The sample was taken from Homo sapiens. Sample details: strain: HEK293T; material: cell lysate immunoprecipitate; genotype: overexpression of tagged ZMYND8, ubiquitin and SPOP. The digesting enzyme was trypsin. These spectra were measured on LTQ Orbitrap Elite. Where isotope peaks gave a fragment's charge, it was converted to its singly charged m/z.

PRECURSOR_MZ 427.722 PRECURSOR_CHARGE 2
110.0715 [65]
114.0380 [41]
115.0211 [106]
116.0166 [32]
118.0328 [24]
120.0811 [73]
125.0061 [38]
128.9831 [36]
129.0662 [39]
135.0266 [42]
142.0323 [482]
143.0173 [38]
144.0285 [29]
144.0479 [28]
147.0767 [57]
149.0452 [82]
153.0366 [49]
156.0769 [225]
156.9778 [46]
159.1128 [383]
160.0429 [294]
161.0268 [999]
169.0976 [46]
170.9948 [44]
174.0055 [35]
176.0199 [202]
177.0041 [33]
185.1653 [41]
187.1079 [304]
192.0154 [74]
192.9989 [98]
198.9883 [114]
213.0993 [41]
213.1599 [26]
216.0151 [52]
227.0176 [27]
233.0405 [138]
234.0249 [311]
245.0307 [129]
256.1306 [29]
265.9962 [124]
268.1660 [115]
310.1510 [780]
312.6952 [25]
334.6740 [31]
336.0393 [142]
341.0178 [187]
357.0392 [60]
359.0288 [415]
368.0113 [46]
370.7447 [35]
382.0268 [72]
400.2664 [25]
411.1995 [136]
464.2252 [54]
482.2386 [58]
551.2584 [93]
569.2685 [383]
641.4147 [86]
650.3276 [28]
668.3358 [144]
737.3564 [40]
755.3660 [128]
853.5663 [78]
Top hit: VSVSATPGH 0.99
Elemental formula: C36H59N11O13
Monoisotopic mass: 853.4294 Da
Backbone bonds with an ion: 8 of 8
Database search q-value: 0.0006
Source protein: Large subunit GTPase 1 homolog (LSG1, Q9H089)
Matched peaks:
110.0715 [65] (immonium H)
114.0380 [41] (?)
115.0211 [106] (?)
116.0166 [32] (?)
118.0328 [24] (?)
120.0811 [73] (?)
125.0061 [38] (?)
128.9831 [36] (?)
129.0662 [39] (?)
135.0266 [42] (?)
142.0323 [482] (?)
143.0173 [38] (?)
144.0285 [29] (?)
144.0479 [28] (?)
147.0767 [57] (?)
149.0452 [82] (?)
153.0366 [49] (?)
156.0769 [225] (y1)
156.9778 [46] (?)
159.1128 [383] (a2)
160.0429 [294] (?)
161.0268 [999] (?)
169.0976 [46] (b2-H2O)
170.9948 [44] (?)
174.0055 [35] (?)
176.0199 [202] (?)
177.0041 [33] (?)
185.1653 [41] (?)
187.1079 [304] (b2)
192.0154 [74] (?)
192.9989 [98] (?)
198.9883 [114] (?)
213.0993 [41] (y2)
213.1599 [26] (?)
216.0151 [52] (?)
227.0176 [27] (?)
233.0405 [138] (?)
234.0249 [311] (?)
245.0307 [129] (?)
256.1306 [29] (internal TPG)
265.9962 [124] (?)
268.1660 [115] (b3-H2O)
310.1510 [780] (y3)
312.6952 [25] (?)
334.6740 [31] (y7++)
336.0393 [142] (?)
341.0178 [187] (?)
357.0392 [60] (?)
359.0288 [415] (?)
368.0113 [46] (?)
370.7447 [35] (?)
382.0268 [72] (?)
400.2664 [25] (?)
411.1995 [136] (y4)
464.2252 [54] (y5-H2O)
482.2386 [58] (y5)
551.2584 [93] (y6-H2O)
569.2685 [383] (y6)
641.4147 [86] (?)
650.3276 [28] (y7-H2O)
668.3358 [144] (y7)
737.3564 [40] (y8-H2O)
755.3660 [128] (y8)
853.5663 [78] (?)